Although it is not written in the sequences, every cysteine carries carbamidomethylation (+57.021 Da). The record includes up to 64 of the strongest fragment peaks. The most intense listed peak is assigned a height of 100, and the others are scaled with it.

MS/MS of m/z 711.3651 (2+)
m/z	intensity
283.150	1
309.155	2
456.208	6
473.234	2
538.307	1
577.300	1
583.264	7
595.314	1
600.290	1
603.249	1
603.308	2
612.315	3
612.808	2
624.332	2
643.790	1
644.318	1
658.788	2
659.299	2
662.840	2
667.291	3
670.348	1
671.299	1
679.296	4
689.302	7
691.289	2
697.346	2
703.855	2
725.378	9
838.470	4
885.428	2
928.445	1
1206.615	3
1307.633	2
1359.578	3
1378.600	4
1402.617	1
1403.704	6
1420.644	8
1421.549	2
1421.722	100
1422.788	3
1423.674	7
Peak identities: y5 (624.332); y6 +T (725.378); y7 +L (838.470); y10^2+ +QEQ (612.315); y11^2+ +T (662.840); b4 (456.208); b6 +QL (697.346); b8 +TS (885.428); y10-NH3 (1206.615); y10-H2O^2+ (603.308); y11-NH3 (1307.633); b3-H2O (309.155); precursor (1421.722)
Sequences that fit:
1. PTQEQLTSYQVK [99%]
Elemental formula: C62H100N16O22; Monoisotopic mass: 1420.7198 Da; Bond coverage: 7 of 11; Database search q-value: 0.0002; From protein: Peptidase M16 domain protein (Amuc_0576, B2UPD6); Protein positions: 653-664; Measured neutral mass: 1420.716 Da; Order not fixed by the main ion series: Q3-E4, Y9-K12

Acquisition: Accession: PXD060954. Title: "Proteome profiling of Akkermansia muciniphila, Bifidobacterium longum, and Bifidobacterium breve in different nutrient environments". The sample was taken from Akkermansia muciniphila ATCC BAA-835. The digestion used trypsin. The mass spectrometer was timsTOF Pro.